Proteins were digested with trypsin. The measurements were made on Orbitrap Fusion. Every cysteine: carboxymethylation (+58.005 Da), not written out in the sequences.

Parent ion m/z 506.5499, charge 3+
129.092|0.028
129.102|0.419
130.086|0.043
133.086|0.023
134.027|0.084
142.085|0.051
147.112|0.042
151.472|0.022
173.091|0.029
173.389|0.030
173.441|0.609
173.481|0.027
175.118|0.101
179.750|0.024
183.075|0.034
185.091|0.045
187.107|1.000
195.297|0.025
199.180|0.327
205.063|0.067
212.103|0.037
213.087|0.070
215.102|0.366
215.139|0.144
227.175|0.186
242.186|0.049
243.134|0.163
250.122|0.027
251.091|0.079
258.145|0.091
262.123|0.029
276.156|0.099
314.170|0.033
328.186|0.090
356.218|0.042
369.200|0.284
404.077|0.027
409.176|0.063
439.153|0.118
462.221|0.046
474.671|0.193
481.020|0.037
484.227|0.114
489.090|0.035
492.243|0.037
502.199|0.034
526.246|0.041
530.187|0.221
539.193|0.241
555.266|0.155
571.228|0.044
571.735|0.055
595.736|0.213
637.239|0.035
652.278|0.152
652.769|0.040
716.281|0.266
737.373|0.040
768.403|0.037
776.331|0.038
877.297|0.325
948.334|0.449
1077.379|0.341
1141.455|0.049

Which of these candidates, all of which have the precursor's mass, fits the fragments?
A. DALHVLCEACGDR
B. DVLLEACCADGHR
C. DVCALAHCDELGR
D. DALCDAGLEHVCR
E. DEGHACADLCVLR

The answer is B. Matched b and y ions: 1 for A, 15 for B, 3 for C, 1 for D and 2 for E.

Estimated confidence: 99%
Assignments: 175.118 y1+, 187.107 a2+, 199.180 int. LL-CO, 215.102 b2+, 215.139 int. LE-CO, 227.175 int. LL, 243.134 int. LE, 314.170 int. LEA, 328.186 b3+, 356.218 int. LLE, 369.200 y3+, 439.153 y7++, 474.671 y8++, 484.227 y4+, 530.187 y9-H2O++, 539.193 y9++, 555.266 y5+, 595.736 y10++, 652.278 y11++, 716.281 y6+, 877.297 y7+, 948.334 y8+, 1077.379 y9+